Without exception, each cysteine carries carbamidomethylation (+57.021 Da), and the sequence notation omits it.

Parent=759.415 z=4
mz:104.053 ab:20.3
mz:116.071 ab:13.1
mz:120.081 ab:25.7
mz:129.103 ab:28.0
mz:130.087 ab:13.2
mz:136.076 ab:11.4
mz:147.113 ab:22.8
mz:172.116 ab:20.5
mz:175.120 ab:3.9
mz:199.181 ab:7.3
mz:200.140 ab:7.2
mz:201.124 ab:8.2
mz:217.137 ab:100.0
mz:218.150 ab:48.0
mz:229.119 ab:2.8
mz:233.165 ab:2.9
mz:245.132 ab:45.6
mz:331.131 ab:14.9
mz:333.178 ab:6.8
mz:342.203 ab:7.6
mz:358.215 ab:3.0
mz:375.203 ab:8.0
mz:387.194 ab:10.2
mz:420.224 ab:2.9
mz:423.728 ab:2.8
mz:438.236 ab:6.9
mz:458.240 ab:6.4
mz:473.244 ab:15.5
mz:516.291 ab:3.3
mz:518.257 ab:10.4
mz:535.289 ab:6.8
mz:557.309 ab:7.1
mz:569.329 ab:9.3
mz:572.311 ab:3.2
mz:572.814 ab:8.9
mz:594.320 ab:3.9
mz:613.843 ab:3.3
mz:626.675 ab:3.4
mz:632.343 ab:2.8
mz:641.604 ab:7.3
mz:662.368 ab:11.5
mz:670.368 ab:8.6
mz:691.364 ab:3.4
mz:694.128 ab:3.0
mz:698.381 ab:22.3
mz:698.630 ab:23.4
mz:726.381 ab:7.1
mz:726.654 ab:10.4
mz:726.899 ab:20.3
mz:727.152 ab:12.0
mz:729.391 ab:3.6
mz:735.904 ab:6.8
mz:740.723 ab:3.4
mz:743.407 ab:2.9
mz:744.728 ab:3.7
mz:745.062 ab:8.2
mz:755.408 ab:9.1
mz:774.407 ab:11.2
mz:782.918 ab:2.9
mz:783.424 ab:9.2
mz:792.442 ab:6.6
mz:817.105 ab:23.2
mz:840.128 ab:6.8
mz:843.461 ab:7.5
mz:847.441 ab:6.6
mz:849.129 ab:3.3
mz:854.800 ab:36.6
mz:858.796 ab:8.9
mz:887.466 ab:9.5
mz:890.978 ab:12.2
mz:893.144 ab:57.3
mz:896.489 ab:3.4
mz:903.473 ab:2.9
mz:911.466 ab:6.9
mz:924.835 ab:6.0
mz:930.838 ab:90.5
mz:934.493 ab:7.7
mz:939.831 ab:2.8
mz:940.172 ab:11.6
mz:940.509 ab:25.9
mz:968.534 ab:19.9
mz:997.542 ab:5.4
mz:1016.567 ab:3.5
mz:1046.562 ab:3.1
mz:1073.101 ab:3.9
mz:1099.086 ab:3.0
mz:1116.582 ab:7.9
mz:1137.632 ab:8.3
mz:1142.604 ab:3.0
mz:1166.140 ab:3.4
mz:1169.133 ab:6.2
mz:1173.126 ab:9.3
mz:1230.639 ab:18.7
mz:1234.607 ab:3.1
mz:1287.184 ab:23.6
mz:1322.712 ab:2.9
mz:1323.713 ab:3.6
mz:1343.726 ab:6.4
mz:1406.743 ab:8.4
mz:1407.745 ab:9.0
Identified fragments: 217.137: a2; 930.838: y24^3; 893.144: y23^3; 218.150: y2; 245.132: b2; 854.800: y22^3; 129.103: y1-H2O; 698.630: y24^4+i; 817.105: y21^3; 147.113: y1; 698.381: y24^4; 726.899: b12-H2O^2; 104.053: imm(M); 968.534: y25^3; 473.244: b4; 130.087: y1-NH3; 662.368: b11-H2O^2; 136.076: imm(Y); 774.407: y20^3; 518.257: y5; 726.654: y25^4; 858.796: b22^3; 201.124: y2-NH3; 342.203: internal-LLD; 200.140: y2-H2O; 726.381: y13^2; 911.466: y16^2; 333.178: y3; 735.904: b12^2; 847.441: y15^2; 792.442: b13^2; 740.723: y19^3; 358.215: b3; 782.918: y14^2; 229.119: internal-LD; 939.831: b24^3
Peptide: MLLDIKTRLEQEIATYRSLLEGQDAK
Reliability: confident
Intensity explained: 60%
Bond coverage: 16 of 25
Measured neutral mass: 3033.631 Da

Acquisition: Organism(s): Homo sapiens. Sample details: material: stimulated saliva; extract: LysC and trypsin digest; method: nano-LC C18 reversed phase, Q Exactive HF, top12 DDA HCD. enzyme=trypsin. Fragmentation was carried out by HCD.